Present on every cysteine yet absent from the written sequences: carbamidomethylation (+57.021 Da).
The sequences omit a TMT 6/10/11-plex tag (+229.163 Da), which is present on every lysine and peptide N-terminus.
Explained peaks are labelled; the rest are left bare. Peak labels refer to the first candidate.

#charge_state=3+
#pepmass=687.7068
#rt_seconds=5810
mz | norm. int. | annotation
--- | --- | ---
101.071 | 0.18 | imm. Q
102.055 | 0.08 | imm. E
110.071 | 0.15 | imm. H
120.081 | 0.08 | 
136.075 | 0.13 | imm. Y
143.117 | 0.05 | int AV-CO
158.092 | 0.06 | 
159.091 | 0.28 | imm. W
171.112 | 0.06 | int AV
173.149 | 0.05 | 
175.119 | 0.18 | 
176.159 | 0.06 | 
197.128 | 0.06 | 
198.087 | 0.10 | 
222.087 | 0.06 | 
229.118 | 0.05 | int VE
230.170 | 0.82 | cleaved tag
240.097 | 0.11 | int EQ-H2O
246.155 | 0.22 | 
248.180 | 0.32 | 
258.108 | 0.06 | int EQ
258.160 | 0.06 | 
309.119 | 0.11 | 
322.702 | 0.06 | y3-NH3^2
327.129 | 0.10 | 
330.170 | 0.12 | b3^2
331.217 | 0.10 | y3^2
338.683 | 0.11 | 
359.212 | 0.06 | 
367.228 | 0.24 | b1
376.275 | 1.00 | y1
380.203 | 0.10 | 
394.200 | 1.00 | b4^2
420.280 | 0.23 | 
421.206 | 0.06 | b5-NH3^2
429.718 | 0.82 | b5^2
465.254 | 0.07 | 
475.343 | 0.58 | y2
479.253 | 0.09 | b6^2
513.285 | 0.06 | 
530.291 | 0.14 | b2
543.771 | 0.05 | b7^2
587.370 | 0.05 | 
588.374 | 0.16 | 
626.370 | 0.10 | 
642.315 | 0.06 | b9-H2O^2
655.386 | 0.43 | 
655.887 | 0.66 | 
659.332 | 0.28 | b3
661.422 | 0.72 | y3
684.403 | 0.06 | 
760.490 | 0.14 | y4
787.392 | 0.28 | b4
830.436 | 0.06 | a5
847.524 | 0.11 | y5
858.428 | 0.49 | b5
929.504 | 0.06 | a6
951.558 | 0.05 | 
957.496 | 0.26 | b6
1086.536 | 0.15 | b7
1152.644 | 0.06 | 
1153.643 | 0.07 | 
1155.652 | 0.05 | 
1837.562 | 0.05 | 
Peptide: HYEQAVEQSVWVK (99%)
Modified residues: only the fixed ones; Theoretical neutral mass: 2060.1097 Da; Precursor mass error: -5.4 ppm; Cleavages seen: 12 of 12; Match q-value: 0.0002

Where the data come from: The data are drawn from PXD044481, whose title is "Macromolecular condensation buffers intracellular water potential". The sample under study is from Mus musculus. Conditions of this sample: material: primary lung fibroblasts; tmt channels: control, hypoosmotic, hyperosmotic, low temperature, high temperature (duplicates) mixed in one run. The protein sample was treated with trypsin for digestion. Fragmentation was carried out by HCD, with Q Exactive as the instrument.